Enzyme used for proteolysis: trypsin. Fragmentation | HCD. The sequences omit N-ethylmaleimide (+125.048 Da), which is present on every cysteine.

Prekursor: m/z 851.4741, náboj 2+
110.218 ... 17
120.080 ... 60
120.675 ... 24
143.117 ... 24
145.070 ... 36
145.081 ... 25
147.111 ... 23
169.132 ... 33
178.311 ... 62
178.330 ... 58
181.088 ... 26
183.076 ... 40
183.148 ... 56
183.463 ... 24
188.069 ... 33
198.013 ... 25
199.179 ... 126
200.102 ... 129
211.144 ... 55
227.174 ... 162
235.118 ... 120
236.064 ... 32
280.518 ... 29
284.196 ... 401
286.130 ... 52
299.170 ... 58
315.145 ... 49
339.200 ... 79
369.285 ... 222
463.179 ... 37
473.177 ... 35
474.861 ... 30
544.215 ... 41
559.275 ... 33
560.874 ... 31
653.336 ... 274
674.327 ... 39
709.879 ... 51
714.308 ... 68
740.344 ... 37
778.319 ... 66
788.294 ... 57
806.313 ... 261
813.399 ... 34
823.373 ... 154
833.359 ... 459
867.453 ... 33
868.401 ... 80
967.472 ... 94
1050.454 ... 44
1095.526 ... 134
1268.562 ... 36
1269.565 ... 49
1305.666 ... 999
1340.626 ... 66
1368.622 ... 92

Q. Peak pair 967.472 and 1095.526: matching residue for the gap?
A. Observed difference: 128.054. Matching residue: glutamine (Q). Residue mass: 128.059.

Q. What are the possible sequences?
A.
#1 LLGIPIQVQYTEAEK | 99%

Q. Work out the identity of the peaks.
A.
147.11	y1
183.15	int(IP-CO)
199.18	a2
211.14	int(IP)
227.17	b2
284.20	b3
339.20	int(PIQ)
559.28	y5-H2O
653.34	y11++
709.88	y12++
740.34	y6
868.40	y7
967.47	y8
1095.53	y9
1305.67	y11

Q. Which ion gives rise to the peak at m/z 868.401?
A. The peak at m/z 868.401 is the ion y7, which here means the last 7 residues (QYTEAEK), charge 1+.

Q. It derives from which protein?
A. RHTO0S04e06898g1_1 (RHTO0S_04e06898g, A0A061APQ8, Rhodotorula toruloides), residues 239 to 253 (not unique: other genes encoding it, 2).

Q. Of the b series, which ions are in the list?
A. b2 and b3.

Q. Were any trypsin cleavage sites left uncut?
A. No missed cleavages.